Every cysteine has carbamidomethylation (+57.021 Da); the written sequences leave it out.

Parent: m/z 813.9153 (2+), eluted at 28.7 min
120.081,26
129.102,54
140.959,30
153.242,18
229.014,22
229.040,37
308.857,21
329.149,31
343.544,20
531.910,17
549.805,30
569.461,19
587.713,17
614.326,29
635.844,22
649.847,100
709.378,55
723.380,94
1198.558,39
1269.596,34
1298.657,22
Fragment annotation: 329.149 [y2 +FY], 1198.558 [y10], 1269.596 [y11 +A], 549.805 [b10++], 614.326 [b11++ +E], 1298.657 [b12 +A], 649.847 [b12++], 723.380 [b13++ +F], 120.081 [Imm-F]
Suggested sequence: KTKANNRVADEAFY
Reliability: very likely, 90%
Formula: C71H111N21O23
Theoretical neutral mass: 1625.8162 Da
Precursor mass error: -0.1 ppm
Matched intensity: 55%
Bonds covered: 6 of 13
Measured neutral mass: 1625.816 Da
Residues the ladder does not order: K1-K3, N5-D10

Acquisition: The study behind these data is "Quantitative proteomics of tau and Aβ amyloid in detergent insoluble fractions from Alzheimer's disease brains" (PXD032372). Sampled organism(s): Homo sapiens. Sarkosyl-insoluble pellets from frontal cortex of Alzheimer's disease brains were analysed by quantitative proteomics to measure amyloid-beta and tau peptides and their modifications. All runs are from AD brains; there is no control group. The sample: material: frontal cortex; clinical group: Alzheimer's disease. The enzyme used for digestion was Lys-N. The mass spectrometer used was Orbitrap Eclipse, with HCD as the fragmentation method.